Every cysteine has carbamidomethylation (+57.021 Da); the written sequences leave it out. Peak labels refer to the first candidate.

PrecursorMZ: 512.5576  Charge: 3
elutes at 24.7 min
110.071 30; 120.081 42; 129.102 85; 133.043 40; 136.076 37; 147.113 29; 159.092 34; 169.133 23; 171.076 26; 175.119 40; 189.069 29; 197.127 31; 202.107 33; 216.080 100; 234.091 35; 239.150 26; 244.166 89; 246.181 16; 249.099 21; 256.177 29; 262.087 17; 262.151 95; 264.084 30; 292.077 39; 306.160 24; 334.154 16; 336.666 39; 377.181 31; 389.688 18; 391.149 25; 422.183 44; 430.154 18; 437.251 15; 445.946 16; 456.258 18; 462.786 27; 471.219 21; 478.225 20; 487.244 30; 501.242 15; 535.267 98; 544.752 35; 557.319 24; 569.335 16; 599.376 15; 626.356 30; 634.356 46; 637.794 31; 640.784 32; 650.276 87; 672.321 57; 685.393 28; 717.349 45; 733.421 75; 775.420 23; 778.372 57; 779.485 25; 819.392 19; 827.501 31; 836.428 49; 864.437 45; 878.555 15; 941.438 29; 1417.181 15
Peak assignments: y1 +R (175.12) | y2 +S (262.15) | y3 +D (377.18) | y4 +T (478.23) | y6 +GD (650.28) | y7 +K (778.37) | y7(2+) (389.69) | y8 +Y (941.44) | y8(2+) (471.22) | y9(2+) +F (544.75) | y10(2+) +W (637.79) | b2 +CT (262.09) | b3-H2O (430.15) | a1 (133.04) | a2 (234.09) | immonium F (120.08) | immonium Y (136.08) | immonium W (159.09)
Top hit: CTWFYKGDTDSR (almost certain, 99%)
Modified residues: only the fixed ones | Formula: C67H94N18O22S | Calculated mass: 1534.6511 Da | Precursor error: -0.1 ppm | Explained intensity: 30% | Bond coverage: 9 of 11 | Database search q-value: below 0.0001 | Protein match: SEC23-interacting protein (SEC23IP, Q9Y6Y8)

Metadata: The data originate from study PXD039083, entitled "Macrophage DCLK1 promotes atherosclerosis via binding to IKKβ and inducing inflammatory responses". The analysed material came from Homo sapiens. Recorded for this sample: strain: HEK293T; material: cell lysate immunoprecipitate; genotype: Flag-DCLK1 overexpression; extract: co-immunoprecipitation. Digestion: trypsin. Instrument = Q Exactive Plus; fragmentation = HCD.